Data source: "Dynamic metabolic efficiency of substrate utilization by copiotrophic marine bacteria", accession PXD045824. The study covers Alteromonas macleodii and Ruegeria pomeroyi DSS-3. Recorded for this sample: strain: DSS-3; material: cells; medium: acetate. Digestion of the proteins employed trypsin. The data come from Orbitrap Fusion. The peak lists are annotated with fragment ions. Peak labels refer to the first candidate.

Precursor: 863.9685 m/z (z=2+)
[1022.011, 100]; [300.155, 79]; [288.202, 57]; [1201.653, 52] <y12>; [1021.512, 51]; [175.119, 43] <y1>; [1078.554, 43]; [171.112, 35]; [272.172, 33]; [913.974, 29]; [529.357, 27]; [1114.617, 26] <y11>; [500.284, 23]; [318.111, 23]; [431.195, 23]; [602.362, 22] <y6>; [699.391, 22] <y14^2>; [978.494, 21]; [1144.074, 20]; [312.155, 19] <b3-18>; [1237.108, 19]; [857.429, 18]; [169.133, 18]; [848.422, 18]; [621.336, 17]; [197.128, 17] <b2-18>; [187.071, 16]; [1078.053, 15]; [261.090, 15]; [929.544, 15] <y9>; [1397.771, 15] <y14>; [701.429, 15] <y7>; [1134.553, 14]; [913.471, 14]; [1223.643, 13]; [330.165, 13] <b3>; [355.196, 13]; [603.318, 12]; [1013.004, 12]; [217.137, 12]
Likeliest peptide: ITDPVSGQDIVSAGIVR, 90%
Calculated monoisotopic mass: 1725.9261 Da
Error: -2.1 ppm
Bond coverage: 7 of 16
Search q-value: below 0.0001
Source protein: Iron-sulfur cluster carrier protein (SPO1803, Q5LSG5)
Location: 14-30
Order not fixed by the main ion series: I1-D3, P4-V5, G7-Q8, D9-I10, S12-V16